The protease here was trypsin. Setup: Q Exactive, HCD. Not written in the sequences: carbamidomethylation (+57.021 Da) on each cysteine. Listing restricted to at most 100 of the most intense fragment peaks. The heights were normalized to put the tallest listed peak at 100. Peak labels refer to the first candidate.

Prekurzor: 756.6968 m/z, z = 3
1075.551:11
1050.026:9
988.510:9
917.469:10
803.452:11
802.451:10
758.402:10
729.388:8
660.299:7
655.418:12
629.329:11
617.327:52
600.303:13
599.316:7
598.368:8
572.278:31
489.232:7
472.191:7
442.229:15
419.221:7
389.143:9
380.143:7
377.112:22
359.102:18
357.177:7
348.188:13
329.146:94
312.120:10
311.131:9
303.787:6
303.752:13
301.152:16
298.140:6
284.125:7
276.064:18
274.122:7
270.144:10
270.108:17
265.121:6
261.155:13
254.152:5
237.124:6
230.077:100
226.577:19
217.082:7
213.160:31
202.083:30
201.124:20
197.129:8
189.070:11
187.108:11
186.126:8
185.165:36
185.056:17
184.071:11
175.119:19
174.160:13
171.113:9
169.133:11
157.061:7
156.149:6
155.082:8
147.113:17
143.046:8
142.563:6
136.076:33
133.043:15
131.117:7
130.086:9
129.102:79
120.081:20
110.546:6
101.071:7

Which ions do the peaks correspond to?
y1-H2O+	129.102
y1-NH3+	130.086
C(cam) immonium	133.043
Y immonium	136.076
y1+	147.113
int. VI-CO	185.165
int. GK	186.126
a2+	202.083
int. VI	213.160
int. DT	217.082
b2+	230.077
y2+	261.155
int. PTA	270.144
int. LC	274.122
int. CD	276.064
a3+	301.152
b3-H2O+	311.131
b3-NH3+	312.120
b3+	329.146
y3+	348.188
int. PTAS	357.177
int. CDT-H2O	359.102
int. CDT	377.112
int. DTY	380.143
y4+	419.221
b4+	442.229
y6-H2O+	599.316
y6-NH3+	600.303
y6+	617.327
y8+	802.451
y8+ iso1	803.452
y9+	917.469
y10+	988.510
y11+	1075.551

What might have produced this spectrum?
NDVIVLCDTYSADGKPTASNK
P(correct): 99%

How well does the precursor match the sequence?
The error is -2.4 ppm, given a calculated m/z of 756.6986.

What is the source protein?
Glutamine synthetase 1, mitochondrial (Gs1, P20477), residues 130 to 150.